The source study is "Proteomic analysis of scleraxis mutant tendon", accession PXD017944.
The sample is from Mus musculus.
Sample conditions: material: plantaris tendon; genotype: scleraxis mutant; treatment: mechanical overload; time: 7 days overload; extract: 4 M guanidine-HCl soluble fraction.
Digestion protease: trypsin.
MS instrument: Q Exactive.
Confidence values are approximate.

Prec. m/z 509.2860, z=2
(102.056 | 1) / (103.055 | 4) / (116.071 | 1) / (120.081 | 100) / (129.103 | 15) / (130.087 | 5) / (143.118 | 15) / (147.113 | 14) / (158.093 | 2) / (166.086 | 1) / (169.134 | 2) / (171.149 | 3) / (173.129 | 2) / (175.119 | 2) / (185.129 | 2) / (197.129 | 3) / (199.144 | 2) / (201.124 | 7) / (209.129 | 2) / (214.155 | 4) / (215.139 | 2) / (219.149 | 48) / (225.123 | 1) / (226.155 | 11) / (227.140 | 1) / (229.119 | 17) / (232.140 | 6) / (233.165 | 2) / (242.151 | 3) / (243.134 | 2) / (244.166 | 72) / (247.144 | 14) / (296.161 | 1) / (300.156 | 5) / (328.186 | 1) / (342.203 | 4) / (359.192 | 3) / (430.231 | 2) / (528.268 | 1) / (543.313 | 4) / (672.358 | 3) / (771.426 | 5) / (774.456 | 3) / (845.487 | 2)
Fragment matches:
- 102.056: imm(E)
- 120.081: imm(F)
- 129.103: y1-H2O
- 130.087: y1-NH3
- 147.113: y1
- 171.149: internal VV-CO
- 185.129: internal LA
- 199.144: internal VV
- 201.124: internal VE-CO
- 215.139: internal EL-CO
- 219.149: a2
- 225.123: internal EL-H2O
- 226.155: y2-H2O
- 227.140: y2-NH3
- 229.119: internal VE
- 243.134: internal EL
- 244.166: y2
- 247.144: b2
- 300.156: internal LAD
- 328.186: internal VVE
- 342.203: internal VEL
- 359.192: y3
- 430.231: y4
- 543.313: y5
- 672.358: y6
- 771.426: y7
Leading candidate: FVVELADPK
Estimated probability: 99%
PTMs: none
Elemental formula: C48H76N10O14
Monoisotopic mass: 1016.5542 Da
Error: +3.1 ppm
Matched intensity: 86%
Bond coverage: 7 of 8
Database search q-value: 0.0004
Species: Mus musculus
Neutral mass: 1016.557 Da
Order not fixed by the main ion series: F1-V2